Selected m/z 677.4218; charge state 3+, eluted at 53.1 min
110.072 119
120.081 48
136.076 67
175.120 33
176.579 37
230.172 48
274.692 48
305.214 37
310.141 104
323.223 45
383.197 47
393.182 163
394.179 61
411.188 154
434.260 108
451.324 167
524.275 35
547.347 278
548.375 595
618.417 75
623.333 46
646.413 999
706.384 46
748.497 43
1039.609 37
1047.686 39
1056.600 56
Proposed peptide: [TMTpro]-ELVPPDTLLSLPK[TMTpro] (confidence 99%)
Mods: a TMTpro tag on the N-terminus and a TMTpro tag on K13; Formula: C82[13C]14H162N16[15N]4O26; Monoisotopic mass: 2029.2320 Da; From protein: Rho guanine nucleotide exchange factor 1 (Arhgef1, Q61210); Position in protein: 399-411; Taxon: Mus musculus
Peak annotations:
y1: 451.324
y2: 548.375
y2^2: 274.692
y4: 748.497
b1: 434.260
b2: 547.347
b3: 646.413
b7: 1056.600
a3: 618.417
int PPD: 310.141
int PPDT: 411.188
int PPDTL: 524.275

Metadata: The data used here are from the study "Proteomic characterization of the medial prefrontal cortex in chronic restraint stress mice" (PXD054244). Sample organism: Mus musculus. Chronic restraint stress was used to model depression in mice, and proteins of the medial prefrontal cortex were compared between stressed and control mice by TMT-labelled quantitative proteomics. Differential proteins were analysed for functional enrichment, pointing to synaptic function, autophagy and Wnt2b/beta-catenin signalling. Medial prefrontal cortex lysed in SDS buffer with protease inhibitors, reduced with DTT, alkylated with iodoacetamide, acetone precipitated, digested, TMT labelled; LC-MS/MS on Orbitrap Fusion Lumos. Sample details: material: medial prefrontal cortex. Digested with trypsin. Run on Orbitrap Fusion Lumos.